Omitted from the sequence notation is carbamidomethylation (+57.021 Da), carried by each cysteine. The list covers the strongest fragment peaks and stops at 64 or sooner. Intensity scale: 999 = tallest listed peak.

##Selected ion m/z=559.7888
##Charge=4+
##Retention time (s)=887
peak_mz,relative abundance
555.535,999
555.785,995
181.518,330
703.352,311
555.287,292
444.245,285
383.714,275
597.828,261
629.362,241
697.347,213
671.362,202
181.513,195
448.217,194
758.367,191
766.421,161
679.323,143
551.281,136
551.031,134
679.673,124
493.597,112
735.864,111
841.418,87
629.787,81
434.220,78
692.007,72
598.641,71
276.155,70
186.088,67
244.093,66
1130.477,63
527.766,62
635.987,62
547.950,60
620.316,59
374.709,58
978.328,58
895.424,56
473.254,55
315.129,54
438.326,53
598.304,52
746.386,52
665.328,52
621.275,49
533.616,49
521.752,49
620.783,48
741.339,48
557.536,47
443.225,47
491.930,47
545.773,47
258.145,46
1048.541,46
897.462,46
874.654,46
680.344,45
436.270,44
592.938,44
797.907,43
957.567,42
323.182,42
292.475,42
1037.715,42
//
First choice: KANELSDHFSEVLHGKPAEK [secure, 99%]
Molecular formula: C98H154N28O32
Error: -1.0 ppm
Explained intensity: 75%
Cleavages seen: 13 of 19
Precursor neutral mass: 2235.126 Da
Annotation: 555.535 precursor-NH3^4; 555.785 precursor-NH3^4 iso1; 703.352 y19^3; 555.287 precursor-H2O^4; 444.245 y4; 383.714 y7^2; 597.828 y11^2; 629.362 y6; 697.347 b19^3; 671.362 y12^2; 448.217 b8^2; 758.367 b7; 766.421 y7; 679.323 b12^2; 679.673 y18^3; 493.597 y13^3; 735.864 b13^2; 629.787 b11^2; 598.641 y16^3; 276.155 y2; 186.088 int(AN); 244.093 int(NE); 527.766 y19^4; 374.709 y7-H2O^2; 895.424 b8; 315.129 int(ANE); 598.304 b16^3; 621.275 b11-NH3^2; 521.752 b9^2; 620.783 b11-H2O^2; 741.339 b7-NH3; 443.225 b4; 258.145 y2-H2O; 897.462 y16^2; 436.270 int(LHGK); 323.182 int(HGK)

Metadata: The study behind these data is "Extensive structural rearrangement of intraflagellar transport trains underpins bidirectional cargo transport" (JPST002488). Sample species: Chlamydomonas reinhardtii. Sample details: strain: CC-4422 (dhc1b-3, mt+); genotype: dhc1b-3 temperature-sensitive dynein-2 heavy chain mutant; material: cilia; treatment: 34 °C for 10 hours, in situ DSSO cross-linking; medium: Tris-acetate-phosphate (TAP); extract: DSSO cross-linked peptides, size exclusion chromatography fraction; fraction: SEC B2. The protease used was trypsin. Recorded on Orbitrap Eclipse.